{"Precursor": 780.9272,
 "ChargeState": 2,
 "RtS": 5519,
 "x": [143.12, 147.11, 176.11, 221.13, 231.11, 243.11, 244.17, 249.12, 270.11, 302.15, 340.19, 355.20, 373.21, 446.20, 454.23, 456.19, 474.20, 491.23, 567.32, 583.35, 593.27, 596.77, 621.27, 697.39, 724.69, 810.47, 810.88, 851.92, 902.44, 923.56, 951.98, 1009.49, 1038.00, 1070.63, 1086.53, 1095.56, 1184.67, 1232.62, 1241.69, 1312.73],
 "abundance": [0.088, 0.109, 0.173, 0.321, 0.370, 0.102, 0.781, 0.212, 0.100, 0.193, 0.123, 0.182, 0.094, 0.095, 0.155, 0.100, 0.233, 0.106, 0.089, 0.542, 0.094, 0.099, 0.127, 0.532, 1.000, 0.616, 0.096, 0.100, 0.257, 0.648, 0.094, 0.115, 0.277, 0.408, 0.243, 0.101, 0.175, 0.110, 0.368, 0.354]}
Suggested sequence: FTAGNFLINPLEPK, near certain
Modified residues: none
Theoretical neutral mass: 1559.8348 Da
Precursor mass error: +3.2 ppm
Intensity explained: 68%
Bond coverage: 11 of 13
Stretches of unproven order: F1-T2, P10-L11
Interpreted peaks: 147.11 y1 | 244.17 y2 | 373.21 y3 | 583.35 y5 | 697.39 y6 | 810.47 y7 | 923.56 y8 | 1070.63 y9 | 1184.67 y10 | 1241.69 y11 | 1312.73 y12 | 249.12 b2 | 491.23 b5 | 355.20 y3-18 | 231.11 b2-18 | 302.15 b3-18 | 474.20 b5-17 | 621.27 b6-17 | 221.13 a2 | 243.11 internal AGN | 340.19 internal PLE | 454.23 internal NPLE

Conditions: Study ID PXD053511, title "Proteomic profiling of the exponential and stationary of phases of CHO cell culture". Sample origin: Cricetulus griseus. Experimental condition: strain: CHO-K1GS (non-antibody producing); material: cell pellet; medium: CD FortiCHO with 4 mM L-glutamine; treatment: cycloheximide before harvest; dose: 100 µg/ml for 5 min; time: 96 h (exponential phase). The proteins had been digested by trypsin. Data were collected with HCD fragmentation on Orbitrap Eclipse.